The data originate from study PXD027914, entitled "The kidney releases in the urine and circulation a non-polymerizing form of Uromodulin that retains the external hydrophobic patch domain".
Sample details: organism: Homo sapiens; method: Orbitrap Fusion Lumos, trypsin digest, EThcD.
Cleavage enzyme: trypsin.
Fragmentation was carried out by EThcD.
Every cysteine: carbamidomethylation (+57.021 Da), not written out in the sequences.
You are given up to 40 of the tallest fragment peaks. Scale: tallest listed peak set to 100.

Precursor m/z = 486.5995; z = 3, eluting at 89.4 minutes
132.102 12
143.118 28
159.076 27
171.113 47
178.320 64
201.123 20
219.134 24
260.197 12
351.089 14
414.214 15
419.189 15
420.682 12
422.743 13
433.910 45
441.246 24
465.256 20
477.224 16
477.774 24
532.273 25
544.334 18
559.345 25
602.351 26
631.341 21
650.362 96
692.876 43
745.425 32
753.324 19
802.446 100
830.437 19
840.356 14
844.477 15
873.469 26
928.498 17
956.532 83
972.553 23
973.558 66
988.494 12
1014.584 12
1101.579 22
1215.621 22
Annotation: 159.076 b2, 260.197 y2, 422.743 y7 2+, 433.910 y12 3+, 602.351 y5, 631.341 c7, 650.362 y12 2+, 692.876 z13 2+, 844.477 y7, 873.469 c9, 988.494 c10, 1014.584 y9, 1101.579 c11, 1215.621 c12
Rank 1: GTPTSVALEDLNLK
Estimated probability: 98%
PTMs: none; Cleavages seen: 8 of 13; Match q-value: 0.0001
Probable second peptide in the scan: GIGWGEILK, charge 2, m/z 486.78; its peaks: 171.113 b2, 414.214 b4, 559.345 y5, 745.425 y6, 802.446 y7